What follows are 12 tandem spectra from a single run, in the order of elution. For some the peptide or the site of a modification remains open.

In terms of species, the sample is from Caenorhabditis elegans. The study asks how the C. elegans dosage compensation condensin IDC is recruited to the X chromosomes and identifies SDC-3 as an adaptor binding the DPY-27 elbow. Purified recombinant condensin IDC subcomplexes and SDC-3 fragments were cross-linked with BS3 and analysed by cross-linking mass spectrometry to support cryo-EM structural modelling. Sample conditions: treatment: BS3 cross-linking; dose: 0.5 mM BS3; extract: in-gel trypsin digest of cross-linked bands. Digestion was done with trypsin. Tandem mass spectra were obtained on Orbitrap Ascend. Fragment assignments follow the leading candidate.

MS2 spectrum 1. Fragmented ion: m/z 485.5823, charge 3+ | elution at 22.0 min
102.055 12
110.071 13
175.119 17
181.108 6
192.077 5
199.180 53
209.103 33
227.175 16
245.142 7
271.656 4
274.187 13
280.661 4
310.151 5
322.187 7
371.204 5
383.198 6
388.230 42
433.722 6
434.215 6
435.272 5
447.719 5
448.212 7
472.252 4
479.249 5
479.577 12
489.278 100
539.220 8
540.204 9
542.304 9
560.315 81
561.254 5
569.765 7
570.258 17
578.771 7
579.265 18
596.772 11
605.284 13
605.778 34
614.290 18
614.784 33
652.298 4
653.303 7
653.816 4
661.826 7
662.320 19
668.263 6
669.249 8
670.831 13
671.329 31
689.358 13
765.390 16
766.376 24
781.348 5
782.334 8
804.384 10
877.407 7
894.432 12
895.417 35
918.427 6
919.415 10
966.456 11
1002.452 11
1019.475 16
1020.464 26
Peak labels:
y1 +R 175.119
y2 +V 274.187
y3 +N 388.230
y4 +T 489.278
y4²⁺ 245.142
y5 +A 560.315
y5²⁺ 280.661
y6 +E 689.358
y7 +D 804.384
y8 +N 918.427
y9 +T 1019.475
y10²⁺ +H 578.771
y11²⁺ +A 614.290
y12²⁺ +L 670.831
b2 +LL 227.175
b4 +AH 435.272
b7 +TND 765.390
b7²⁺ 383.198
b8 +E 894.432
b8²⁺ 447.719
y3-NH3 371.204
y4-NH3 472.252
y5-H2O 542.304
y5-H2O²⁺ 271.656
y9-NH3 1002.452
y10-H2O²⁺ 569.765
y10-NH3²⁺ 570.258
y11-H2O²⁺ 605.284
y11-NH3²⁺ 605.778
y12-H2O²⁺ 661.826
y12-NH3²⁺ 662.320
b8-NH3 877.407
a2 199.180
precursor-H2O³⁺ 479.249
precursor-NH3³⁺ 479.577
int. AH-CO 181.108
int. AH 209.103
int. AHT 310.151
int. LAH 322.187
immonium E 102.055
immonium H 110.071
y12²⁺ iso1 671.329
Proposed peptide: LLAHTNDEATNVR selected as M+1 [0.80] or LLAHTN(deam)DEATNVR [0.05]
The extra dalton could be deamidation or an isotope peak.

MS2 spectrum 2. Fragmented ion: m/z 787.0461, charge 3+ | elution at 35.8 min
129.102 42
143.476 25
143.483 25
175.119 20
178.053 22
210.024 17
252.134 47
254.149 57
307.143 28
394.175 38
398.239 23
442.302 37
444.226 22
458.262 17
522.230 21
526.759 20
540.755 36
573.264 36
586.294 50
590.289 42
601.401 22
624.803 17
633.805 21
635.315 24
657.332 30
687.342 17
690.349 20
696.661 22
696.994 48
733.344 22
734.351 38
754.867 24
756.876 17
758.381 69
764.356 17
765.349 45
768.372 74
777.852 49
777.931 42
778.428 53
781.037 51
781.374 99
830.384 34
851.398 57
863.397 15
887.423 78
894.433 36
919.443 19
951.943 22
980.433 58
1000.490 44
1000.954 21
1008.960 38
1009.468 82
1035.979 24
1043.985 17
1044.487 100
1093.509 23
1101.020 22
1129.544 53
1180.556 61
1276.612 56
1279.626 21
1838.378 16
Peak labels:
y2 +C(cam)K 307.143
y3 +S 394.175
y4 +Q 522.230
y5 +I 635.315
y6 +E 764.356
y7 +S 851.398
y8 +E 980.433
y9 +I 1093.509
y10 +S 1180.556
y11 +V 1279.626
y14²⁺ +GEH(cam) 830.384
y15²⁺ +K 894.433
y16²⁺ +D 951.943
y17²⁺ +N 1008.960
y18²⁺ +A 1044.487
y18³⁺ 696.661
y19²⁺ +I 1101.020
y19³⁺ 734.351
b10²⁺ 540.755
b11²⁺ +V 590.289
b12²⁺ +S 633.805
b13²⁺ +I 690.349
b14²⁺ +E 754.867
b17²⁺ +SEI 919.443
y1-H2O 129.102
y18-NH3²⁺ 1035.979
b3-H2O 254.149
b12-H2O²⁺ 624.803
precursor-H2O³⁺ 781.037
precursor-NH3³⁺ 781.374
y18³⁺ iso1 696.994
y17²⁺ iso1 1009.468
Proposed peptide: GTIANDKGEH(cam)VSIESEIQSC(cam)K [0.50] or GTIANDKGE(cam)HVSIESEIQSC(cam)K [0.20]
Too few site-determining ions to place the modification firmly.

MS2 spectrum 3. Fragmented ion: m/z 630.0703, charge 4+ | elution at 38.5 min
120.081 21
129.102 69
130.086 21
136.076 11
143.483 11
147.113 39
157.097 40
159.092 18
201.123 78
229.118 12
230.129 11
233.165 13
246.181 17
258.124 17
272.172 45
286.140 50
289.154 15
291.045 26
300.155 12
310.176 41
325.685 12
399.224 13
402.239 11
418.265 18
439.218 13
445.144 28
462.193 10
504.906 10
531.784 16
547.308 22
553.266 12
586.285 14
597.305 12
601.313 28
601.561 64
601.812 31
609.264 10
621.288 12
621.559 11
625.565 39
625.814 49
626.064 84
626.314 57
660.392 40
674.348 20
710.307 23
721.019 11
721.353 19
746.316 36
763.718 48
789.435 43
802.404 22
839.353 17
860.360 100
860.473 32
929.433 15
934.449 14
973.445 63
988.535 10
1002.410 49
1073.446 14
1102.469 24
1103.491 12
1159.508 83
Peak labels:
y1 +K 147.113
y2 +V 246.181
y4 +AT 418.265
y5 +E 547.308
y6 +I 660.392
y7 +E 789.435
y8 +A 860.473
y9 +Q 988.535
y16²⁺ 934.449
y18³⁺ +VH(cam) 721.019
y19³⁺ +K 763.718
y20⁴⁺ +L 601.313
b2 +DL 229.118
b5²⁺ +KVH(cam) 325.685
b13³⁺ 553.266
b15²⁺ +AE 929.433
y1-H2O 129.102
y1-NH3 130.086
a2 201.123
precursor-H2O⁴⁺ 625.565
precursor-NH3⁴⁺ 625.814
immonium Y 136.076
y20⁴⁺ iso1 601.561
y20⁴⁺ iso2 601.812
precursor-NH3⁴⁺ iso1 626.064
precursor-NH3⁴⁺ iso2 626.314
y18³⁺ iso1 721.353
Proposed peptide: DLKVH(cam)SEEYEKNQAEIEATVK [0.20] or DLK(cam)VHSEEYEKNQAEIEATVK [0.20] or D(cam)LKVHSEEYEKNQAEIEATVK [0.15] or (cam)-DLKVHSEEYEKNQAEIEATVK [0.15]
Too few site-determining ions to place the modification firmly.

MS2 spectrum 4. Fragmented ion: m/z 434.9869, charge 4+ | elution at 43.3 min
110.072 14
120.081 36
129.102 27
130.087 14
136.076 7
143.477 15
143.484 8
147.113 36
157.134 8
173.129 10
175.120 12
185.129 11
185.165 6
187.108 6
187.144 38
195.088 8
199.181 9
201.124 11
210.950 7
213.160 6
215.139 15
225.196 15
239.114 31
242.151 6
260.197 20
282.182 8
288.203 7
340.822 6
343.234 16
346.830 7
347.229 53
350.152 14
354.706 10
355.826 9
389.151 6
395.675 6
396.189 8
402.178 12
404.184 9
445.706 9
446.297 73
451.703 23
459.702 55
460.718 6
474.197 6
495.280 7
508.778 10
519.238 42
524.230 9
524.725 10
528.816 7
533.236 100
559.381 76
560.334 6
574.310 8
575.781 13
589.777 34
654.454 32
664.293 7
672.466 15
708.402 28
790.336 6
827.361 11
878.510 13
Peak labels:
y1 +K 147.113
y2 +L 260.197
y3 +S 347.229
y4 +V 446.297
y5 +I 559.381
y6 +I 672.466
b2 +TH 239.114
b6 790.336
b6²⁺ 395.675
b7²⁺ +Q 459.702
b8²⁺ +F 533.236
b8³⁺ 355.826
b9²⁺ +I 589.777
y1-H2O 129.102
y1-NH3 130.087
y4-NH3²⁺ 215.139
y6-H2O 654.454
b8-H2O²⁺ 524.230
b8-NH3²⁺ 524.725
int. SL-CO 173.129
int. IV-CO 185.165
int. VS 187.108
int. SL 201.124
int. IV 213.160
immonium H 110.072
immonium F 120.081
Proposed peptide: THFH(ox)HNQFIIVSLK [0.35] or THFHH(ox)NQFIIVSLK [0.35]
Too few site-determining ions to place the modification firmly.

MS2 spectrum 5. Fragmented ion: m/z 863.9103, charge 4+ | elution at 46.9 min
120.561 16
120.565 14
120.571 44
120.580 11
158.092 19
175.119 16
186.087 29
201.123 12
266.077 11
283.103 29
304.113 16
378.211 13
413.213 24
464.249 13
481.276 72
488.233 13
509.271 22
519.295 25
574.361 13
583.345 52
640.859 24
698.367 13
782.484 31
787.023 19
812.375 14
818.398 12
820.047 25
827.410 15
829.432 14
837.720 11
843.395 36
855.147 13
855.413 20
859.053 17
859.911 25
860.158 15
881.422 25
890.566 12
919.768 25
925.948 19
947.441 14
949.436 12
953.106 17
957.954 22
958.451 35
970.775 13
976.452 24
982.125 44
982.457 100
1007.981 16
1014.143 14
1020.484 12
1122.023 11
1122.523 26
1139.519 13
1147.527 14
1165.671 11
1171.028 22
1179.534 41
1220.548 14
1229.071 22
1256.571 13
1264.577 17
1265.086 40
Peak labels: none made
Proposed peptide: none found

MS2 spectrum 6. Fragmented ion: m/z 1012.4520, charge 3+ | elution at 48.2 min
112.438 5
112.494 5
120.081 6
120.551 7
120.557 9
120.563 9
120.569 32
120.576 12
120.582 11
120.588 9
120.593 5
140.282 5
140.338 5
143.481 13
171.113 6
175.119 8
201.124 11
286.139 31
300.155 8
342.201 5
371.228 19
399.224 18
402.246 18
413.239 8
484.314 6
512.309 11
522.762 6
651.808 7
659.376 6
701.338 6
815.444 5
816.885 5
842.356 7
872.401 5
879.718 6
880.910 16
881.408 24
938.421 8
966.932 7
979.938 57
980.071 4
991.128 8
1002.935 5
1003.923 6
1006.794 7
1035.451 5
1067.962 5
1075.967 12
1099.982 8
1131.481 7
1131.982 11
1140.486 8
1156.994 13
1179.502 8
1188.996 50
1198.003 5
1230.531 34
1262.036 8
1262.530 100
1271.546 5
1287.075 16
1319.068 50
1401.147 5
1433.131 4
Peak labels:
y1 +R 175.119
y3 +VQ 402.246
y8²⁺ 522.762
y10²⁺ +EE 651.808
y11²⁺ +V 701.338
y14²⁺ +ETE 880.910
y15²⁺ +D 938.421
y17²⁺ +QM(ox) 1075.967
y18²⁺ +E 1140.486
y19²⁺ +N(-nh3) 1188.996
y20²⁺ +F 1262.530
y21²⁺ +L 1319.068
y23²⁺ +DI 1433.131
b2 +VA 171.113
b3 +D 286.139
b4 +I 399.224
b5 +L 512.309
b6 +F 659.376
y14-NH3²⁺ 872.401
y16-H2O²⁺ 1002.935
y18-NH3²⁺ 1131.982
y19-CH4SO²⁺ 1156.994
y20-CH4SO²⁺ 1230.531
y21-CH4SO²⁺ 1287.075
a4 371.228
a5 484.314
precursor-CH4SO³⁺ 991.128
int. ADI 300.155
int. DIL 342.201
int. ADIL 413.239
immonium F 120.081
y14²⁺ iso1 881.408
Proposed peptide: VADILFN(-nh3)EQM(ox)DETEVEERNEQDVQR [0.70]

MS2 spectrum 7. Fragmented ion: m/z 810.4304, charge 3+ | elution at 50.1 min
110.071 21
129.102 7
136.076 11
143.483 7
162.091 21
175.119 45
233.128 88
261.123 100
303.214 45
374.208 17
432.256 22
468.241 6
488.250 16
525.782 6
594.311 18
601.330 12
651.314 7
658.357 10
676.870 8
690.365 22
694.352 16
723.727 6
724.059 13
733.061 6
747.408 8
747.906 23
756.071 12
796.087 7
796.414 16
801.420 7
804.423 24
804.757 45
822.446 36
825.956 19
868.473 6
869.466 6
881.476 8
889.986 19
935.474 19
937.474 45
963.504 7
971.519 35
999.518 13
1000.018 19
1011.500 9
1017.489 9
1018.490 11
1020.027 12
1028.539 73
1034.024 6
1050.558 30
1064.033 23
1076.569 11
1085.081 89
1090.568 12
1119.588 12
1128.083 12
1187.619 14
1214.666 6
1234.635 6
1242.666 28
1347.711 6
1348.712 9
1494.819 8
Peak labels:
y1 +R 175.119
y2 +K 303.214
y3 +E 432.256
y5 +FD 694.352
y6 +K 822.446
y7 +D 937.474
y8 +I 1050.558
y8²⁺ 525.782
y9 +H 1187.619
y9²⁺ 594.311
y12 +PPL 1494.819
y12²⁺ 747.906
y13²⁺ +R 825.956
y14²⁺ +Q 889.986
y15²⁺ +Y 971.519
y16²⁺ +N 1028.539
y17²⁺ +L 1085.081
y17³⁺ 723.727
y18³⁺ +A 747.408
b2 +(+26)-YA 261.123
b3 +L 374.208
b4 +N 488.250
b5 +Y 651.314
b7 +QR 935.474
b7²⁺ 468.241
b10 +PPL 1242.666
b11²⁺ +H 690.365
b13²⁺ +ID 804.423
b14²⁺ +K 868.473
b16²⁺ +FD 999.518
b17²⁺ +E 1064.033
b18²⁺ +K 1128.083
y14-NH3²⁺ 881.476
y16-NH3²⁺ 1020.027
y17-NH3²⁺ 1076.569
a1 162.091
a2 233.128
a10 1214.666
precursor-NH3³⁺ 804.757
immonium H 110.071
immonium Y 136.076
y17³⁺ iso1 724.059
b16²⁺ iso1 1000.018
Proposed peptide: (+26)-YALNYQRPPLHIDKFDEKR [0.80]

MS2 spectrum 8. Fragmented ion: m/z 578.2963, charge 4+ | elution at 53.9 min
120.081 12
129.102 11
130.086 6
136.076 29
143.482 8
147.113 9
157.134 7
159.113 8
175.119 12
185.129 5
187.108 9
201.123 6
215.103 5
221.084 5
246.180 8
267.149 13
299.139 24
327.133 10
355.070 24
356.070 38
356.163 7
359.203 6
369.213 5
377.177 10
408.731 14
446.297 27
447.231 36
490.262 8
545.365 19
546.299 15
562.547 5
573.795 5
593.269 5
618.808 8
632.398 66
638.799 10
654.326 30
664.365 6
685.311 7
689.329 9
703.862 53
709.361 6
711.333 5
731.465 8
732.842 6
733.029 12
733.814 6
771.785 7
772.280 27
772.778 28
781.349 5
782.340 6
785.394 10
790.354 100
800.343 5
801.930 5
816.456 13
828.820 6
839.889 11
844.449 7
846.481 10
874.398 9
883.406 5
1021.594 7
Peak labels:
y1 +K 147.113
y2 +V 246.180
y4 +SL 446.297
y5 +V 545.365
y6 +S 632.398
y7 +V 731.465
y19³⁺ 709.361
y20³⁺ +A 733.029
b2 +IA 185.129
b7 711.333
b7²⁺ 356.163
b10³⁺ +DRF 377.177
b11²⁺ +F 638.799
b12²⁺ +T 689.329
b13²⁺ +S 732.842
b14²⁺ +D 790.354
b15²⁺ +V 839.889
b16²⁺ +S 883.406
y1-H2O 129.102
y1-NH3 130.086
b14-H2O²⁺ 781.349
b16-H2O²⁺ 874.398
a2 157.134
precursor-H2O⁴⁺ 573.795
int. VS-CO 159.113
int. VS 187.108
int. SL 201.123
int. DV 215.103
immonium F 120.081
Proposed peptide: IADKN(-nh3)ADDRFFTSDVSVSLVK [0.70]

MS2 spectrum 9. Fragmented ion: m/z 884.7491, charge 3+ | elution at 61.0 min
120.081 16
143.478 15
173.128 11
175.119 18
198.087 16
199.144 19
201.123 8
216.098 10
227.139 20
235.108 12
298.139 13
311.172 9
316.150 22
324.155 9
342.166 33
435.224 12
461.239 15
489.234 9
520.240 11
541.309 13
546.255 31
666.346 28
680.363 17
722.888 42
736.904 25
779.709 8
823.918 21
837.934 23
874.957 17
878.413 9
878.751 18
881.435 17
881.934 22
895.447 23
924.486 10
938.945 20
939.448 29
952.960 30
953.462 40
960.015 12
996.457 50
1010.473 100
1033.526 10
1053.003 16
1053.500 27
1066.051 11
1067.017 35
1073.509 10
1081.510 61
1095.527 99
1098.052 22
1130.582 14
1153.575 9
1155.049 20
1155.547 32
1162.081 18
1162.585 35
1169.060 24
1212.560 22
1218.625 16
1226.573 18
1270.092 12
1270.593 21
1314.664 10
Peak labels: none made
Proposed peptide: no peptide assigned

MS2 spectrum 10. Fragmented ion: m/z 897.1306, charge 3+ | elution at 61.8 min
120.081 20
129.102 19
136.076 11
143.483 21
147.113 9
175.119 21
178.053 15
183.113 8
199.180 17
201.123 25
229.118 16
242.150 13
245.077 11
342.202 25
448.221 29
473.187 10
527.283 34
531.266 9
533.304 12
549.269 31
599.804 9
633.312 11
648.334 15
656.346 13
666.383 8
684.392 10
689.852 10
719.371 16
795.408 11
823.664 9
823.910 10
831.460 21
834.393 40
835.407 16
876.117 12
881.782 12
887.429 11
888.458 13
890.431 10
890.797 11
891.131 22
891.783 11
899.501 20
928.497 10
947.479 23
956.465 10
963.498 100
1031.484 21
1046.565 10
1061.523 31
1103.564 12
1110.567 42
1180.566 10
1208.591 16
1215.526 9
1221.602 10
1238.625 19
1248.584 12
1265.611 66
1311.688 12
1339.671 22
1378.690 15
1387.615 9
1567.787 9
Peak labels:
y1 +R 175.119
y4 +TEK 533.304
y5 +D 648.334
y6 +A 719.371
y7 +D 834.393
y8 +I 947.479
y9 +N 1061.523
y9²⁺ 531.266
y10 +F 1208.591
y11 +G 1265.611
y11²⁺ 633.312
y12 +L 1378.690
y12²⁺ 689.852
b2 +EV 229.118
b4 +DE 473.187
b8 956.465
b10²⁺ +LQ(deam) 599.804
b11 +L 1311.688
b11²⁺ 656.346
b16²⁺ 928.497
y11-NH3 1248.584
b10-H2O 1180.566
a2 201.123
precursor-H2O³⁺ 891.131
immonium F 120.081
Proposed peptide: EVDEINKQLQ(deam)LLGFNIDADTEKR [0.60] or EVDEIN(deam)KQLQLLGFNIDADTEKR [0.20] or EVDEINKQ(deam)LQLLGFNIDADTEKR [0.10]
Too few site-determining ions to place the modification firmly.

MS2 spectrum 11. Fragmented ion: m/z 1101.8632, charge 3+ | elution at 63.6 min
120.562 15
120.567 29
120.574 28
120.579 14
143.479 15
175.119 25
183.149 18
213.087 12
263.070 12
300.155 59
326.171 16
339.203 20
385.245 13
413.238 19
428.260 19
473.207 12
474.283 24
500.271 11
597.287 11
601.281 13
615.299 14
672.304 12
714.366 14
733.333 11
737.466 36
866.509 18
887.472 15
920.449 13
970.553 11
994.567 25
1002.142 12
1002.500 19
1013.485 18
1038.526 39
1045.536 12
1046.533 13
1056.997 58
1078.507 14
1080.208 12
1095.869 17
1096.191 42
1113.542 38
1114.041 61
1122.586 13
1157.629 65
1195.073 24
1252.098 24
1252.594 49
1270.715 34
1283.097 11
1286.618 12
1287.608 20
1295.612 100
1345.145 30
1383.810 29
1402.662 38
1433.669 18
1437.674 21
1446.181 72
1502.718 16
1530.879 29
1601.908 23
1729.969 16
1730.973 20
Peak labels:
y1 +R 175.119
y3 +WL 474.283
y7 887.472
y8 +D 1002.500
y15²⁺ 920.449
y17²⁺ +AD 1013.485
y18²⁺ +S 1056.997
y19²⁺ +I 1113.542
y20²⁺ +Y 1195.073
y21²⁺ +N 1252.098
y22²⁺ +S 1295.612
y23²⁺ +V 1345.145
y24²⁺ +D 1402.662
y25²⁺ +S 1446.181
y26²⁺ +L 1502.718
y26³⁺ 1002.142
b3 +ADL 300.155
b4 +L 413.238
b5 +S 500.271
b6 +D 615.299
b7 +V 714.366
b10 +SNY 1078.507
y25-NH3²⁺ 1437.674
b6-H2O 597.287
a4 385.245
precursor-H2O³⁺ 1095.869
precursor-NH3³⁺ 1096.191
y19²⁺ iso1 1114.041
y21²⁺ iso1 1252.594
Proposed peptide: ADLLSDVSNYISADDTAHDLK(cam)DANIDWLR [0.25] or ADLLSDVSNYISADDTAH(cam)DLKDANIDWLR [0.25] or ADLLSDVSNYISADDTAHD(cam)LKDANIDWLR [0.10] or ADLLSDVSNYISADD(cam)TAHDLKDANIDWLR [0.10]
Too few site-determining ions to place the modification firmly.

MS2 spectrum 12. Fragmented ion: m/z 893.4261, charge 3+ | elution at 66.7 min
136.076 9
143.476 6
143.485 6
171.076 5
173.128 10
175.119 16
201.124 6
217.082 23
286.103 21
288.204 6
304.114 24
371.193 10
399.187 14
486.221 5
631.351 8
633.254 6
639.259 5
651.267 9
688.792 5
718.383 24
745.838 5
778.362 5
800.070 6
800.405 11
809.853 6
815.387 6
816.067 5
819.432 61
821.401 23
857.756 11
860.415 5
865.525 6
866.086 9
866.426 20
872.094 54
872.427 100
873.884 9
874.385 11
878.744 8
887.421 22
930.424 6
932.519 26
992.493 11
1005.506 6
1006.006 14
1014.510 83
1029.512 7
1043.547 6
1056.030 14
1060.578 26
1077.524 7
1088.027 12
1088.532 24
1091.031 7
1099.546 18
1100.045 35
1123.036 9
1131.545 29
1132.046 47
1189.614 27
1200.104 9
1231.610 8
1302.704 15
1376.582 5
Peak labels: none made
Proposed peptide: no reliable match